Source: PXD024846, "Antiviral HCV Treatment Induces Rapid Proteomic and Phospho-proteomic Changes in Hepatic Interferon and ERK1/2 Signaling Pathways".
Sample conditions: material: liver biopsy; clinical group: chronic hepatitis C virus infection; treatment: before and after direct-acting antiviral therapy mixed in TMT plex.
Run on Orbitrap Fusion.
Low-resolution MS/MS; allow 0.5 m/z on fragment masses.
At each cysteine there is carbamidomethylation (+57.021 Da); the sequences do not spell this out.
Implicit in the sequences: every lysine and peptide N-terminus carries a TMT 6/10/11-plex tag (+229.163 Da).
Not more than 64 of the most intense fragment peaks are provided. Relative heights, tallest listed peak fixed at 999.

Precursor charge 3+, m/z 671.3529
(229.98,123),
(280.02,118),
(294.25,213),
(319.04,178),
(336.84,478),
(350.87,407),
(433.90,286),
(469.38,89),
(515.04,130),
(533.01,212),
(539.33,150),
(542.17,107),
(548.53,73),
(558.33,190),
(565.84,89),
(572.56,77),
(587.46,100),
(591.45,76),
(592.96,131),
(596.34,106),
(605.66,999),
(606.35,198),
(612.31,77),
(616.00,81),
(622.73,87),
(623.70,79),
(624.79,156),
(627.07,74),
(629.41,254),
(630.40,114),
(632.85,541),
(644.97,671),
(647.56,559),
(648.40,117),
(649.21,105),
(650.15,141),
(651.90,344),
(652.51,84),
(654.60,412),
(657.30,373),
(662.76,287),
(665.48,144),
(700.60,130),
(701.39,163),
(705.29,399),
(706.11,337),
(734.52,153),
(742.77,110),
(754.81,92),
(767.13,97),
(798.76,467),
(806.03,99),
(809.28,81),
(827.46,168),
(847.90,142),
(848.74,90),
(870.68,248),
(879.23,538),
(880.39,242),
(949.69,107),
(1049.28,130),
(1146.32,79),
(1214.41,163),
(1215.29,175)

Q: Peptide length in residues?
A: Residue count: 14.

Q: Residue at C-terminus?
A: Arginine, i.e. R.

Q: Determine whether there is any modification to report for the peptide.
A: Yes, phosphorylation on S4.

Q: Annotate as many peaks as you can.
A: 605.66 -> b7-H3PO4²⁺; 798.76 -> b11-H3PO4²⁺; 654.60 -> b7²⁺; 350.87 -> b2²⁺; 705.29 -> y7; 433.90 -> b4-H3PO4²⁺; 870.68 -> b13-H3PO4²⁺; 294.25 -> b1²⁺; 319.04 -> y3; 1215.29 -> y11; 1214.41 -> y12-H3PO4; 665.48 -> p-H2O³⁺; 700.60 -> b2; 587.46 -> b1; 754.81 -> b9²⁺

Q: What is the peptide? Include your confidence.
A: KIPS[Phospho]VEDSLGEGSR
Confidence: 98%

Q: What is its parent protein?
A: 182 kDa tankyrase-1-binding protein (TNKS1BP1, Q9C0C2), residues 1001 to 1014.

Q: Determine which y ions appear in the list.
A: y3, y7 and y11.